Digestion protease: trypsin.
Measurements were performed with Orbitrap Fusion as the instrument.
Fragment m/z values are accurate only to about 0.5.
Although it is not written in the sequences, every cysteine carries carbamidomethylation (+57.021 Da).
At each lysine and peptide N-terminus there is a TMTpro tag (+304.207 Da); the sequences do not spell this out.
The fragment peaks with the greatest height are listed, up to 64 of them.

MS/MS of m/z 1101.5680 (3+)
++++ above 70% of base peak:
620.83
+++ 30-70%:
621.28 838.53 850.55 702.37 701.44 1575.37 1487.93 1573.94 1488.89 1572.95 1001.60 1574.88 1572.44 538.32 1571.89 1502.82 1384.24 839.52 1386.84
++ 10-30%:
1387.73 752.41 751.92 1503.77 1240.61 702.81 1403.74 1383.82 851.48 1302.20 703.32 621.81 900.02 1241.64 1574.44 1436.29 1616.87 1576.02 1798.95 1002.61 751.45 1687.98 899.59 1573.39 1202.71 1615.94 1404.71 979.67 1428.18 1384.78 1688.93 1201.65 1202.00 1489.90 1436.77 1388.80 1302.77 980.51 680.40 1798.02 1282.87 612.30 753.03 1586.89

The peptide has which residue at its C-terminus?
Lysine, i.e. K.

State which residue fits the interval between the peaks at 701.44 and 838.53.
Subtraction gives 137.09, which matches the residue mass of histidine (H) (137.06).

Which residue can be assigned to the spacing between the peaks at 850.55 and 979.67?
The spacing comes out at 129.12. That corresponds to glutamate (E), residue mass 129.04.

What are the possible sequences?
QSCAVENFYVLTVTGQSLYHYSK [0.99]

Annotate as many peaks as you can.
- y2, 538.32
- b8(2+), 620.83
- b3, 680.40
- y3, 701.44
- b9(2+), 702.37
- b4, 751.45
- b10(2+), 751.92
- y4, 838.53
- y4 M+1, 839.52
- b5, 850.55
- b5 M+1, 851.48
- b13-18(2+), 899.59
- b6, 979.67
- b6 M+1, 980.51
- y5, 1001.60
- y5 M+1, 1002.61
- y7, 1201.65
- b8, 1240.61
- b8 M+1, 1241.64
- y9, 1386.84
- y9 M+1, 1387.73
- b9, 1403.74
- b9 M+1, 1404.71
- y10, 1487.93
- y10 M+1, 1488.89
- b10, 1502.82
- b10 M+1, 1503.77
- y11, 1586.89
- b11, 1615.94
- b11 M+1, 1616.87
- y12, 1687.98
- y12 M+1, 1688.93
- b13-18, 1798.02
- b13-17, 1798.95

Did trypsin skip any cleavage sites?
None.